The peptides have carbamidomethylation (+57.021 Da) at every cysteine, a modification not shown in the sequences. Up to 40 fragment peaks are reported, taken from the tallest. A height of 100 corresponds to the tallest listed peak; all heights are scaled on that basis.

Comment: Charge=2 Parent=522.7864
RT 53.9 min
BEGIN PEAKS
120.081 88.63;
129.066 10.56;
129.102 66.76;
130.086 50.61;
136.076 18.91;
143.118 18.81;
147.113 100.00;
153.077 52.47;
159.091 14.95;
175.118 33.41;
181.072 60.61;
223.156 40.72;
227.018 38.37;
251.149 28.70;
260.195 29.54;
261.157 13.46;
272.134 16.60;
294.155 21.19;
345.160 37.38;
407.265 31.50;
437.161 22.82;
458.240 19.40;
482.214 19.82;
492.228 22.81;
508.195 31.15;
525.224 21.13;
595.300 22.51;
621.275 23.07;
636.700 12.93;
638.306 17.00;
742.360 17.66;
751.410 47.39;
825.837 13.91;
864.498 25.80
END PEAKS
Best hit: (carb)-HICALFLK
Conf.: fairly high, 90%
Mods: carbamylation on the N-terminus; Molecular formula: C48H77N13O11S; Mass error: -0.4 ppm; Species: Homo sapiens; Precursor neutral mass: 1043.558 Da
Annotated peaks:
BEGIN PEAKS
120.081 88.63 immonium F;
129.066 10.56 n/a;
129.102 66.76 y_1-H2O;
130.086 50.61 y_1-NH3;
136.076 18.91 n/a;
143.118 18.81 n/a;
147.113 100.00 y_1;
153.077 52.47 a_1;
159.091 14.95 n/a;
175.118 33.41 n/a;
181.072 60.61 b_1;
223.156 40.72 n/a;
227.018 38.37 n/a;
251.149 28.70 n/a;
260.195 29.54 y_2;
261.157 13.46 int. LF;
272.134 16.60 n/a;
294.155 21.19 b_2;
345.160 37.38 int. ICA;
407.265 31.50 y_3;
437.161 22.82 n/a;
458.240 19.40 int. ICAL;
482.214 19.82 n/a;
492.228 22.81 int. CALF;
508.195 31.15 n/a;
525.224 21.13 b_4;
595.300 22.51 n/a;
621.275 23.07 n/a;
636.700 12.93 n/a;
638.306 17.00 b_5;
742.360 17.66 n/a;
751.410 47.39 y_6;
825.837 13.91 n/a;
864.498 25.80 y_7
END PEAKS

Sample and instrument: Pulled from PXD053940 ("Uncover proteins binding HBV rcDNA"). The sample derives from Homo sapiens. Host proteins taking part in repair of hepatitis B virus relaxed circular DNA into cccDNA were sought with an in vitro repair system. Streptavidin beads carrying biotinylated HBV rcDNA, or beads without rcDNA as control, were incubated with HepG2-NTCP-K7 cell extract, and the bound proteins were identified by mass spectrometry. The sample: strain: HepG2-NTCP-K7; material: cell extract; time: 5 min; extract: streptavidin bead pull-down, urea elution. Digestion: trypsin. MS instrument: Orbitrap Exploris 480 | fragmentation: HCD.